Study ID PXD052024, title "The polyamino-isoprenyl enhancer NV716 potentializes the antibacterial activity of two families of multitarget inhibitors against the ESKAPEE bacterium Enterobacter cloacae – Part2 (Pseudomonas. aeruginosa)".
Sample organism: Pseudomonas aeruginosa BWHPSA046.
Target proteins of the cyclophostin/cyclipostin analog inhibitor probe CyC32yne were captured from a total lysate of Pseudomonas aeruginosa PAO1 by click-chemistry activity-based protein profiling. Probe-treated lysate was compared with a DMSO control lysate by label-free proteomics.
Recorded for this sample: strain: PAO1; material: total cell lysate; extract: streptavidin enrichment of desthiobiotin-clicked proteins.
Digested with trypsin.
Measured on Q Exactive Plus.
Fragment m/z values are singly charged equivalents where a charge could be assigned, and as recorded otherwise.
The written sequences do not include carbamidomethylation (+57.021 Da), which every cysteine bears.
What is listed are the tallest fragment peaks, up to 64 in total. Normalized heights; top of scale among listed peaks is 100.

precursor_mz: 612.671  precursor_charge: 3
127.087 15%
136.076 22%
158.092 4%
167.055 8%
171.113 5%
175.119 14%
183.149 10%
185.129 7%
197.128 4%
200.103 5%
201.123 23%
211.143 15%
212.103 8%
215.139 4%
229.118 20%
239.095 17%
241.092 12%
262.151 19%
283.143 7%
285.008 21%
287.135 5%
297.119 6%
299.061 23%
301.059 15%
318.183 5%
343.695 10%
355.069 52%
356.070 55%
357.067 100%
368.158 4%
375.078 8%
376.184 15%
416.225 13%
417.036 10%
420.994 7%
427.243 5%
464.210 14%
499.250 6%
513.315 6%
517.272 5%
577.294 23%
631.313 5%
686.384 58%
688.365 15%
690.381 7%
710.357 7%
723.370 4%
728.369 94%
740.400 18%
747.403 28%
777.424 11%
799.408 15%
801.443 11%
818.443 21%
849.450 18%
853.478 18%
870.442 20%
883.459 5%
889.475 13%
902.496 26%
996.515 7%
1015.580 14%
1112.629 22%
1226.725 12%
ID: IADQALQLLAAPNTPSGR
How sure: 99%
Runners-up: none in contention
Modified residues: none
Formula: C79H134N24O26
Calculated mass: 1834.9901 Da
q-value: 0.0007
Observed mass: 1834.991 Da
Ion assignments: 175.119 y1; 416.225 y4; 517.272 y5; 631.313 y6; 728.369 y7; 799.408 y8; 870.442 y9; 185.129 b2; 499.250 b5; 740.400 b7; 853.478 b8; 158.092 y1-NH3; 200.103 y4-NH3 2+; 710.357 y7-H2O; 723.370 b7-NH3